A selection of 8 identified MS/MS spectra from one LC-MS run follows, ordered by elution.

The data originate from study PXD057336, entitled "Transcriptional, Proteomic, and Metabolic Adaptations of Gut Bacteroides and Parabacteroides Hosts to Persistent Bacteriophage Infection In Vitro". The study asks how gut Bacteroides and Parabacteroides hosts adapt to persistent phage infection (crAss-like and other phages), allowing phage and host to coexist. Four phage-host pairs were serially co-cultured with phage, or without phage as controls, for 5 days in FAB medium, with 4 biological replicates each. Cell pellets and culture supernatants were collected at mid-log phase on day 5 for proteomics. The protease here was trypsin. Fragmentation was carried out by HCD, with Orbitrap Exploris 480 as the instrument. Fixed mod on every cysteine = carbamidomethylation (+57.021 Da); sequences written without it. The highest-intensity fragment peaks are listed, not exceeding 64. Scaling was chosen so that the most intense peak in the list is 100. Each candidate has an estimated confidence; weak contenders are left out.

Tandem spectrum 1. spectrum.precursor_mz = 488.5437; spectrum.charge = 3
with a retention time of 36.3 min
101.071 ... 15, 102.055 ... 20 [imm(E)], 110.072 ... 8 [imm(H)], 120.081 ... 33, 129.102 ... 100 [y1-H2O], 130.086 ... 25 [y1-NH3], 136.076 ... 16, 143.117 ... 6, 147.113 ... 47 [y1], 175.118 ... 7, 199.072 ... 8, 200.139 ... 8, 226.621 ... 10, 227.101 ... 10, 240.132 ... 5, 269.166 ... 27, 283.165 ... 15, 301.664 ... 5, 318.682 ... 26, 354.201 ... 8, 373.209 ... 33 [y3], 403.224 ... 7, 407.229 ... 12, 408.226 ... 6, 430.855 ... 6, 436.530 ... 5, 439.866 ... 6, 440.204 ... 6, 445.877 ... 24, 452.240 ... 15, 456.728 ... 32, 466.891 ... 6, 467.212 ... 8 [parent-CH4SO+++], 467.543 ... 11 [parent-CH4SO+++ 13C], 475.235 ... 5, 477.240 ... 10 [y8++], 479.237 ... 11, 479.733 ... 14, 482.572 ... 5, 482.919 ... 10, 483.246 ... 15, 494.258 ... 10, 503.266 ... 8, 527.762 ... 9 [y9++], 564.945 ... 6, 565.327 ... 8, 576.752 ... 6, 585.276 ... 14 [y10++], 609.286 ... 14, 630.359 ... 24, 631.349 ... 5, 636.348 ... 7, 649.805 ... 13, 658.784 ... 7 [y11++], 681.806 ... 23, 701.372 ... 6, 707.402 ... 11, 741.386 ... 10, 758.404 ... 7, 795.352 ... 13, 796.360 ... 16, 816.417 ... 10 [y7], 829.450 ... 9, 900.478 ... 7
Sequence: M(+15.99)M(+15.99)DTHDTNLPEK
How sure: 0.99
Error: +1.7 ppm; Precursor neutral mass: 1462.609 Da
Another precursor seems to contribute: VKQYM(+15.99)GEDSPYK, charge 3, m/z 487.56; its peaks: 407.229 y3 | 494.258 y4 | 609.286 y5 | 795.352 y7

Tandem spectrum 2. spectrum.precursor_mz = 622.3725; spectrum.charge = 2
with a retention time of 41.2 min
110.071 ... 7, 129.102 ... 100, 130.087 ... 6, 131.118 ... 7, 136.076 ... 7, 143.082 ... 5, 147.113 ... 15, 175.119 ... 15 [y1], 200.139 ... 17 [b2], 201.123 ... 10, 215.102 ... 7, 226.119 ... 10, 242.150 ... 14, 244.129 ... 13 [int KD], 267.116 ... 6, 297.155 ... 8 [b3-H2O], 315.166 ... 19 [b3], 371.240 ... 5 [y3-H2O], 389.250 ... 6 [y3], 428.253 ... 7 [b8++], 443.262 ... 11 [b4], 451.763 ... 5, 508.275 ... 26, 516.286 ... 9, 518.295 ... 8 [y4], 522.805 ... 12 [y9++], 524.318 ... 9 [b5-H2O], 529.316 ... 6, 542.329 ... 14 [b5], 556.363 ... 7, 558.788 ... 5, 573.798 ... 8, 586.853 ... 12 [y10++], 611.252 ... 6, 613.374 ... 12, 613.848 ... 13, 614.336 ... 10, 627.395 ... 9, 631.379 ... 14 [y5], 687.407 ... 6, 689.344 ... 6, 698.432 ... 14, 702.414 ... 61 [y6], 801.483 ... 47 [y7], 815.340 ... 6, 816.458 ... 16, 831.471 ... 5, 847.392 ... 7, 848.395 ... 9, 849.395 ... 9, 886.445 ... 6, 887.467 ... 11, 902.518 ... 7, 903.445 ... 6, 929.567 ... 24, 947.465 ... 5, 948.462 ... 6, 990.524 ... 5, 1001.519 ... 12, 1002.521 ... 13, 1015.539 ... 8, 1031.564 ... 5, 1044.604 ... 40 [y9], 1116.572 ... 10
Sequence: AKDKVALETLR
How sure: 0.99
Error: +0.7 ppm; Precursor neutral mass: 1242.730 Da

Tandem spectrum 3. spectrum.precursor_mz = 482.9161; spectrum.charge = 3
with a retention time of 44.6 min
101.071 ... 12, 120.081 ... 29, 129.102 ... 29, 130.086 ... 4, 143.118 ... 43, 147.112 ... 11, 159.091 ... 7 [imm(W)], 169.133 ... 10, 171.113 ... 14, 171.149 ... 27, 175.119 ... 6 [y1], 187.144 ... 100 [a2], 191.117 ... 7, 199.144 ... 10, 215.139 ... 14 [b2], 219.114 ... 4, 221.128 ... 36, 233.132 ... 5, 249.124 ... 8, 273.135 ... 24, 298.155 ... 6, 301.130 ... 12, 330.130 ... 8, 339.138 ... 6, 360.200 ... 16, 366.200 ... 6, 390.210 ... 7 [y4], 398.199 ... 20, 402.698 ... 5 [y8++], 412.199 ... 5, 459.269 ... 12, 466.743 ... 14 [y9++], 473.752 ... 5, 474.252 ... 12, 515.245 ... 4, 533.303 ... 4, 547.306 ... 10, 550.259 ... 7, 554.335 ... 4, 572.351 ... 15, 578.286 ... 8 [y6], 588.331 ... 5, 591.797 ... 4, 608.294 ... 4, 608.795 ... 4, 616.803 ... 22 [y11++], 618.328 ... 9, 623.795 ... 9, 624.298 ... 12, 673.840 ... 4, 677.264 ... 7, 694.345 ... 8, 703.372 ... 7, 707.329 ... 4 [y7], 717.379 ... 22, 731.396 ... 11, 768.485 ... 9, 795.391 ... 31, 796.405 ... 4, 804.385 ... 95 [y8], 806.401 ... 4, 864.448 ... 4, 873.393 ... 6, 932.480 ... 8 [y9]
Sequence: TINWKPESTGTGR
How sure: 0.99
Error: +0.1 ppm; Precursor neutral mass: 1445.726 Da
Another precursor seems to contribute: RGDM(+15.99)NSPVLVGGAR, charge 3, m/z 482.25; its peaks: 360.200 y4 | 459.269 y5 | 572.351 y6 | 677.264 b6 | 873.393 b8

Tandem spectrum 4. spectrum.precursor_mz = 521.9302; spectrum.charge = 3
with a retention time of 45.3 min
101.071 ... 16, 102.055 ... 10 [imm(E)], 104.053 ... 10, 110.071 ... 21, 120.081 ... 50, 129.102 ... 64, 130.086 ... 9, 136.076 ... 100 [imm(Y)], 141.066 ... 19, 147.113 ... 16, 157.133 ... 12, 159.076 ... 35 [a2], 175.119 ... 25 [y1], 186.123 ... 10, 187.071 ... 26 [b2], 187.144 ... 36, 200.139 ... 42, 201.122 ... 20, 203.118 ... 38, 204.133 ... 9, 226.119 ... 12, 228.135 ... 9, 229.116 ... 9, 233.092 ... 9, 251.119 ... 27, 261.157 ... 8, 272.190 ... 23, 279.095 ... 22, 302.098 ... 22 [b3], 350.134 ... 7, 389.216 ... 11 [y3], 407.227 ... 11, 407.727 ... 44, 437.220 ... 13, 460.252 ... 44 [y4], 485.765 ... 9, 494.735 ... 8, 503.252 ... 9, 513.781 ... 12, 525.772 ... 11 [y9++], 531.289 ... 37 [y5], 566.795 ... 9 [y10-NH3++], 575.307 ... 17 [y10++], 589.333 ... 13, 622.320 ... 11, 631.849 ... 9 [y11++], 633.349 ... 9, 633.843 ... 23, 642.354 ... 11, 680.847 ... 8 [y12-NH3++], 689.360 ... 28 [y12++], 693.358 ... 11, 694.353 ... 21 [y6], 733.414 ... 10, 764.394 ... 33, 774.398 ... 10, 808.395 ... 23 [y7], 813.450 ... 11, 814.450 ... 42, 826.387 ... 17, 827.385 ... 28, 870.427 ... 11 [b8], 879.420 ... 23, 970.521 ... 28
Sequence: GEDIVNKNYAAVDR
How sure: 0.99
Error: -0.1 ppm; Precursor neutral mass: 1562.769 Da
Another precursor seems to contribute: YDAATSTWK, charge 2, m/z 521.75; its peaks: 147.113 y1 | 279.095 b2 | 350.134 b3 | 622.320 y5 | 693.358 y6 | 764.394 y7 | 879.420 y8

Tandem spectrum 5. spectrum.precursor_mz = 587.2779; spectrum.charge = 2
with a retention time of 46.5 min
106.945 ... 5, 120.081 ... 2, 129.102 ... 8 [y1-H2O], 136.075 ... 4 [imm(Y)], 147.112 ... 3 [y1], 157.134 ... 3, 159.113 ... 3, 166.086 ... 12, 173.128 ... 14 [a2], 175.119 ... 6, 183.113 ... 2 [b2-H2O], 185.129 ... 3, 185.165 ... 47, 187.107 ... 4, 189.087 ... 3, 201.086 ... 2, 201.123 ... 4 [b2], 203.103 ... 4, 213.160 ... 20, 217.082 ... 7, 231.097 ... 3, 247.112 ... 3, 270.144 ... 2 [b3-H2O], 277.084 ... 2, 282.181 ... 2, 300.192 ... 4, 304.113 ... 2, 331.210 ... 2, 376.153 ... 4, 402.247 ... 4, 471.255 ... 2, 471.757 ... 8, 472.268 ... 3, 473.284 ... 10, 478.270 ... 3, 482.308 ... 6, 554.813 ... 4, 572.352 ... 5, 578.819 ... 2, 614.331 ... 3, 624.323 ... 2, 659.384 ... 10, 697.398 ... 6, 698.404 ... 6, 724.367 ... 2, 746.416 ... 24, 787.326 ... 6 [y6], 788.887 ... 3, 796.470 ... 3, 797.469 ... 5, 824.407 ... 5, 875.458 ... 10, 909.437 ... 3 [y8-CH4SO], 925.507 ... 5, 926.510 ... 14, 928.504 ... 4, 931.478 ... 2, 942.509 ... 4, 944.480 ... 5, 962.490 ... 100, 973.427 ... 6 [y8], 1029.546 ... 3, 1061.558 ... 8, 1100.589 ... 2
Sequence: SISVYDM(+15.99)NTK
How sure: 0.90
Error: +2.5 ppm; Precursor neutral mass: 1172.541 Da
Another precursor seems to contribute: IVSESSVAAGVR, charge 2, m/z 587.82; its peaks: 175.119 y1 | 213.160 b2 | 300.192 b3 | 331.210 y3 | 402.247 y4 | 473.284 y5 | 572.352 y6 | 659.384 y7 | 746.416 y8 | 875.458 y9 | 962.490 y10 | 1061.558 y11

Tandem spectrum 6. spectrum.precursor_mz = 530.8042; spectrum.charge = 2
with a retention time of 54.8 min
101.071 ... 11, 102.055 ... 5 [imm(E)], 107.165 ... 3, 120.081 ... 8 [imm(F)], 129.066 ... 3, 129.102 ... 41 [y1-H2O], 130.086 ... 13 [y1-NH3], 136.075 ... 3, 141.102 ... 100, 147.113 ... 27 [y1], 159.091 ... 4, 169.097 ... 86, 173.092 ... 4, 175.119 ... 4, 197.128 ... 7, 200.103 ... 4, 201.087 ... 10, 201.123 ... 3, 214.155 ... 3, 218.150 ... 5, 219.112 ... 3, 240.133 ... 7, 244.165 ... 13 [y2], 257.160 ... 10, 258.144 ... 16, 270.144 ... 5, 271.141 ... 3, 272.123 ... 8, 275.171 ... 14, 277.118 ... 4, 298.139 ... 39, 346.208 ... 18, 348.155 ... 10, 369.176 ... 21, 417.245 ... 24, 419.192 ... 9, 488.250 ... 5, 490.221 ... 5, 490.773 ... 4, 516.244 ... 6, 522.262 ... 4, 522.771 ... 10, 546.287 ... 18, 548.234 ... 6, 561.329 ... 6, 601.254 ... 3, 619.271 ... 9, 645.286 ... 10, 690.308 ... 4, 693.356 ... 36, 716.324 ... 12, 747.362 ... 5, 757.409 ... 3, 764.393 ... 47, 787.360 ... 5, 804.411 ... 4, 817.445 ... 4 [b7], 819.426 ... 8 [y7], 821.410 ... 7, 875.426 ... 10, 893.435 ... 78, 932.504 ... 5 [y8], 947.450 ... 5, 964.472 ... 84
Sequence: KLFDEALPK
How sure: 0.90
Error: -2.4 ppm; Protein match: RagB/SusD family nutrient uptake outer membrane protein (DWX27_06680, A0AAQ0LQL4); Precursor neutral mass: 1059.594 Da

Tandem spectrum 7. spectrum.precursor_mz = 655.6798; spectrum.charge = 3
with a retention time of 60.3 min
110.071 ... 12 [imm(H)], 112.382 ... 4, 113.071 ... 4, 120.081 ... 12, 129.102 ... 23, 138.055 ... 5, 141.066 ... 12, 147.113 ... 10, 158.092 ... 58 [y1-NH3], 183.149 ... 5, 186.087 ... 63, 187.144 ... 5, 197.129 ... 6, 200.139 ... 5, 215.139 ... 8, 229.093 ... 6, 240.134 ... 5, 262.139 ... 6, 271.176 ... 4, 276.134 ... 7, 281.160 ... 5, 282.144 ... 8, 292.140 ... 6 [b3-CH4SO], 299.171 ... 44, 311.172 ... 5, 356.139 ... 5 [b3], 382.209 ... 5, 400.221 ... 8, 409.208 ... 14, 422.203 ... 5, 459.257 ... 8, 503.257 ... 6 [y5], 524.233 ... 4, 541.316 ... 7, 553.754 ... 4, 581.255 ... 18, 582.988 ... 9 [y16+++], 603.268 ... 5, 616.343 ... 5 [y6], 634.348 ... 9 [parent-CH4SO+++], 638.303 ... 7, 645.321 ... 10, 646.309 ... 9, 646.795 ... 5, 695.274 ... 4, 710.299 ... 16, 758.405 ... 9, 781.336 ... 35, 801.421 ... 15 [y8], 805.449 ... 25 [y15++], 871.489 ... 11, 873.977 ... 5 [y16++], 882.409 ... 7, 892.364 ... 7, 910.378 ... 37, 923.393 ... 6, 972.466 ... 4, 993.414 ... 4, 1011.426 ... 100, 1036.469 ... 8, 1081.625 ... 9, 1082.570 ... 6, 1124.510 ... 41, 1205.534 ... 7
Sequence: AM(+15.99)HPVLEELKGQIGEAAR
How sure: 0.90
Error: +1.3 ppm; Precursor neutral mass: 1964.018 Da
Another precursor seems to contribute: NALTEAEGDFDK, charge 2, m/z 655.30; its peaks: 147.113 y1 | 186.087 b2 | 262.139 y2 | 299.171 b3 | 400.221 b4 | 409.208 y3 | 524.233 y4 | 581.255 y5 | 710.299 y6 | 781.336 y7 | 910.378 y8 | 1011.426 y9 | 1124.510 y10

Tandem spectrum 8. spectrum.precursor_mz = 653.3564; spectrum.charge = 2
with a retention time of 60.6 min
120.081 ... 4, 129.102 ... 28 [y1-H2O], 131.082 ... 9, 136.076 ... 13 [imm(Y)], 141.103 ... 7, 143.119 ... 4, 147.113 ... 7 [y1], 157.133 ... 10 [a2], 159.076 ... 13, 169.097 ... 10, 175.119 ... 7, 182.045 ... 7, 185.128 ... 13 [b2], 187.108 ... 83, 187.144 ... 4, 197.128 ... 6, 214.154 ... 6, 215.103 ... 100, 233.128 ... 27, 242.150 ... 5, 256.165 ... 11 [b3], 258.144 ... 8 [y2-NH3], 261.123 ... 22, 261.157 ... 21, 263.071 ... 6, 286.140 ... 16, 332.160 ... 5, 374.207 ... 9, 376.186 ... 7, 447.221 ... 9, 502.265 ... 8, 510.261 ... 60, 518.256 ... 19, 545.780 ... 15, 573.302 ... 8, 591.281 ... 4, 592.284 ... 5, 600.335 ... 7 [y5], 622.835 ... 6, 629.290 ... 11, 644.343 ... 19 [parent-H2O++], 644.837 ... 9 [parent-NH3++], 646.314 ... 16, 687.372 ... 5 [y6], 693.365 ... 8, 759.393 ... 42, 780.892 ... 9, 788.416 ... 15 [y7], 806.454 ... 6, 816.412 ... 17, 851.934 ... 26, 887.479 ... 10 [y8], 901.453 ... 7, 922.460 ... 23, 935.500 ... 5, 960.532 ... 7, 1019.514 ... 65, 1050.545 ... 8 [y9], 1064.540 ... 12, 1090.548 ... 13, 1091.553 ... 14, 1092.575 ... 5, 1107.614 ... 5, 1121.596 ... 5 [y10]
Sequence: ALAYVTSPDLQK
How sure: 0.90
Error: +0.5 ppm; Precursor neutral mass: 1304.698 Da
Another precursor seems to contribute: DVAPYLQAADNK, charge 2, m/z 652.83; its peaks: 215.103 b2 | 261.157 y2 | 286.140 b3 | 447.221 y4 | 518.256 y5 | 646.314 y6 | 922.460 y8 | 1019.514 y9 | 1090.548 y10